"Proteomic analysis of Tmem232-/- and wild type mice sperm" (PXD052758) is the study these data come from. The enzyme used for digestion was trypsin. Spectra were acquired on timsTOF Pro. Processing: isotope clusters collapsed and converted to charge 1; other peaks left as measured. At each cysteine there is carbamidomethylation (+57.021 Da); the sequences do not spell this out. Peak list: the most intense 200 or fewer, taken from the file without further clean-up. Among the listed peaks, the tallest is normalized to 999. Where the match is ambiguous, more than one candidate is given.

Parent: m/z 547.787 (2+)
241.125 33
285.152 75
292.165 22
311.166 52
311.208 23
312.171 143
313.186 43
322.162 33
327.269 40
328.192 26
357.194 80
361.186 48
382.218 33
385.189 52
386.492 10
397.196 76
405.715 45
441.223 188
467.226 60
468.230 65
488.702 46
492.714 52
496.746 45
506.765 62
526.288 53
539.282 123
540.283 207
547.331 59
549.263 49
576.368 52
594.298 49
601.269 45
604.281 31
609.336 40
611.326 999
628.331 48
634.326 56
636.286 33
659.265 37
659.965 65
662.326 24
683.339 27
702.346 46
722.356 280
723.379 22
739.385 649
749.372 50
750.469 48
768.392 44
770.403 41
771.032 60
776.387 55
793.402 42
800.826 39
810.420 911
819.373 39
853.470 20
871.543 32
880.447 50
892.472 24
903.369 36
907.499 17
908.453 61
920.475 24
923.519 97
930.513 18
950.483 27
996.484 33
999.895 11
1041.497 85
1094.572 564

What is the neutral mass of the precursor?
It comes to 1093.559 Da, via (m/z − 1.00728) × 2.

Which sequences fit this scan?
GNLAQAVEHR
Probability correct: 99%

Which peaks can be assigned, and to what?
y3 = 441.223; y4 = 540.283; y5 = 611.326; y6 = 739.385; y7 = 810.420; y7²⁺ = 405.715; y8 = 923.519; b3 = 285.152; b9 = 920.475; y5-NH3 = 594.298; y6-NH3 = 722.356; y6-H2O²⁺ = 361.186; y7-NH3 = 793.402; y7-NH3²⁺ = 397.196; b5-NH3 = 467.226; precursor-NH3²⁺ = 539.282; precursor = 1094.572; int LAQ = 313.186